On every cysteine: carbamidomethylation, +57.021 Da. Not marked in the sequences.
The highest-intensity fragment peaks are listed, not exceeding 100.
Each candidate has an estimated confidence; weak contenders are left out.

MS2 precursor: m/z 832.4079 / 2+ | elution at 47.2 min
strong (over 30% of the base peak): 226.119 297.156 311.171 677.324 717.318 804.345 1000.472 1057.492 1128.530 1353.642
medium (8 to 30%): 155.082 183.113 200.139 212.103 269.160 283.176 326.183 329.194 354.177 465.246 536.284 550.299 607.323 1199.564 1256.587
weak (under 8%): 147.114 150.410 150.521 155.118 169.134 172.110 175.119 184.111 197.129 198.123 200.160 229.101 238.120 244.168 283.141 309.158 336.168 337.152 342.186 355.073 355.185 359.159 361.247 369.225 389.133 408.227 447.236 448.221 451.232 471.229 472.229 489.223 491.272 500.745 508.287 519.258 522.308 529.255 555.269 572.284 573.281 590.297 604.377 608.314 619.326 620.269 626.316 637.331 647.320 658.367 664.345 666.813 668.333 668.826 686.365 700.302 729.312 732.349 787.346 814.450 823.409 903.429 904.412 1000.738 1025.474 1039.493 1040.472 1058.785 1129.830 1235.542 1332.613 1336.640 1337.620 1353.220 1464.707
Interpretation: [Delta:H(2)C(2)]-VGQPGAAGPVSPMCPGR (prob. 70%); something unlisted (prob. 30%)
Observed mass: 1662.801 Da
Fragment matches:
- 175.119: y1
- 329.194: y3
- 489.223: y4
- 620.269: y5
- 717.318: y6
- 804.345: y7
- 903.429: y8
- 1000.472: y9
- 500.745: y9^2+
- 1057.492: y10
- 529.255: y10^2+
- 1128.530: y11
- 1199.564: y12
- 1256.587: y13
- 1353.642: y14
- 677.324: y14^2+
- 183.113: b2
- 311.171: b3
- 408.227: b4
- 465.246: b5
- 536.284: b6
- 607.323: b7
- 664.345: b8
- 1039.493: y10-H2O
- 1040.472: y10-NH3
- 732.349: y15-H2O^2+
- 447.236: b5-H2O
- 448.221: b5-NH3
- 519.258: b6-NH3
- 590.297: b7-NH3
- 647.320: b8-NH3
- 155.118: a2
- 283.176: a3
- 508.287: a6
- 823.409: precursor-H2O^2+
- 155.082: internal PG
- 169.134: internal PV-CO
- 197.129: internal PV
- 198.123: internal QP-CO
- 226.119: internal QP
- 229.101: internal PM
- 283.141: internal GQP
- 297.156: internal PGAA
- 354.177: internal QPGA
- 389.133: internal PMC
- 451.232: internal PGAAGP

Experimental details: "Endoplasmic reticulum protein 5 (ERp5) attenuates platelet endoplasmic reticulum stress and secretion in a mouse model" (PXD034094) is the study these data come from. The sample is from Mus musculus. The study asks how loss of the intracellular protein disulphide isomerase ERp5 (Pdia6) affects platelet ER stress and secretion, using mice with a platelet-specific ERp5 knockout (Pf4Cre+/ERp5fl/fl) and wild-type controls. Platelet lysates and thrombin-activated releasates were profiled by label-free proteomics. The sample: genotype: wild type; material: platelet releasate; treatment: thrombin 0.5 U/ml; time: 5 min; sex: male. Protease used: trypsin. The measurements used Q Exactive HF as the mass spectrometer and HCD for fragmentation.